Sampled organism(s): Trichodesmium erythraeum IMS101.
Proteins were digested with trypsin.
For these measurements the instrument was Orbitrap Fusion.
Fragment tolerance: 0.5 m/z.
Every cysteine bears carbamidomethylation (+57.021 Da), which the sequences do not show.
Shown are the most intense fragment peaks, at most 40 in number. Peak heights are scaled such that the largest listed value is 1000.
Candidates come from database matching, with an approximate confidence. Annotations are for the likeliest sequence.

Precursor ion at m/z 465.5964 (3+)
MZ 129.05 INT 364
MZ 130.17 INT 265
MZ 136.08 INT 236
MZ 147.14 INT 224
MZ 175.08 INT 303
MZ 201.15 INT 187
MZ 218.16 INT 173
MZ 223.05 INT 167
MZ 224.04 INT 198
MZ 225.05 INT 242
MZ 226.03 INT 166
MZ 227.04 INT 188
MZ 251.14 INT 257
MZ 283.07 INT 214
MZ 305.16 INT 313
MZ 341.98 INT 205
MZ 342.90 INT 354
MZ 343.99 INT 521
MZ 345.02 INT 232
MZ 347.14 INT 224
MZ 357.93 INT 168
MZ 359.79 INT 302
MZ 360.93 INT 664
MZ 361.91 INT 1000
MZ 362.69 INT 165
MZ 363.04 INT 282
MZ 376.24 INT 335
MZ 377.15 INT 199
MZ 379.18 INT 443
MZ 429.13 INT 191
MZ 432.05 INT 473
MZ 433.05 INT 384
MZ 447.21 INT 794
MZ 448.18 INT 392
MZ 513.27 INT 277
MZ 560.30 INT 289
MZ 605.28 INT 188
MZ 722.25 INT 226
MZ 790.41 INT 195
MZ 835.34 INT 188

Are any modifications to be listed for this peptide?
Modifications to report: none.

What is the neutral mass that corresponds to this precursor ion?
1393.767 Da, which is the difference m/z − 1.00728 multiplied by 3.

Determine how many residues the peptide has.
Its length is 14 residues.

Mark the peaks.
{"y1": 147.14, "y2": 218.16, "y3": 305.16, "y4": 376.24, "y5": 447.21, "y6": 560.30, "b2": 251.14, "b3": 379.18, "b8": 835.34, "y1-H2O": 129.05, "y2-NH3": 201.15, "y5-H2O": 429.13, "a2": 223.05}

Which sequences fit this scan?
LHQLTGANIAASAK (99%)

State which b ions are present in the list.
b2, b3 and b8.

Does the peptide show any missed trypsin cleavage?
It has none.

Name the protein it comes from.
Hemolysin-type calcium-binding region (Tery_3470, Q10YW4), residues 140 to 153.